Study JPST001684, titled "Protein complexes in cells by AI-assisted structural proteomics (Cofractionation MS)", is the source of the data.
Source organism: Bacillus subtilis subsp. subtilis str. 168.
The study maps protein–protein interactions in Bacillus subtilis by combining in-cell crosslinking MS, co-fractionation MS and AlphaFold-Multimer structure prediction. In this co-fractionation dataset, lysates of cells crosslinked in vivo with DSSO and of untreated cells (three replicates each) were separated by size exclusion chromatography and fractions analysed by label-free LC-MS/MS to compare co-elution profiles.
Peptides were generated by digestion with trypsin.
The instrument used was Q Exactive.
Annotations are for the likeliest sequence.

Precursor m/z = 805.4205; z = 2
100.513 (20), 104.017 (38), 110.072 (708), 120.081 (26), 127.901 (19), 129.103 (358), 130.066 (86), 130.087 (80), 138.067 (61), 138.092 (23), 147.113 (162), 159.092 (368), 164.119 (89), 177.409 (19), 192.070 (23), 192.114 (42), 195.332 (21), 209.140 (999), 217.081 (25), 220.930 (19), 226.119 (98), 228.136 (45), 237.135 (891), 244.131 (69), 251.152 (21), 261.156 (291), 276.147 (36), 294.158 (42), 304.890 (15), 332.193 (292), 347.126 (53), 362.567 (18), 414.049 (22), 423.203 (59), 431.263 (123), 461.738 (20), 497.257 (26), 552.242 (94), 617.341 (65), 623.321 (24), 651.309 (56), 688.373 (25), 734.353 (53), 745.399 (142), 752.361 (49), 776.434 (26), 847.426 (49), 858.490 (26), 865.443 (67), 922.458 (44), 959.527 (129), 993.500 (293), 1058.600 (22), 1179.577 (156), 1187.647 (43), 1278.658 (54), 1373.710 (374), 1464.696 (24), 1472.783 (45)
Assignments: {"y1 +K": 147.113, "y2 +N": 261.156, "y3 +A": 332.193, "y4 +V": 431.263, "y5 +W": 617.341, "y6 +A": 688.373, "y7 +G": 745.399, "y8 +I": 858.490, "y9 +T": 959.527, "y10 +V": 1058.600, "y11 +E": 1187.647, "y13 +GE": 1373.710, "y14 +V": 1472.783, "b2 +HV": 237.135, "b3 +G": 294.158, "b4 +E": 423.203, "b5 +E": 552.242, "b6 +V": 651.309, "b7 +T": 752.361, "b8 +I": 865.443, "b9 +G": 922.458, "b9^2": 461.738, "b10 +A": 993.500, "b10^2": 497.257, "b11 +W": 1179.577, "b12 +V": 1278.658, "y1-H2O": 129.103, "y1-NH3": 130.087, "y2-NH3": 244.131, "b3-H2O": 276.147, "b7-H2O": 734.353, "b8-H2O": 847.426, "a2": 209.140, "imm(H)": 110.072, "imm(W)": 159.092}
Peptide call: HVGEEVTIGAWVANK, 0.99
Mods: none
Error: +0.3 ppm
Intensity explained: 88%
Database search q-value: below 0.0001
From protein: Asparagine--tRNA ligase (asnS, P39772)
Location: 11-25
Neutral mass: 1608.826 Da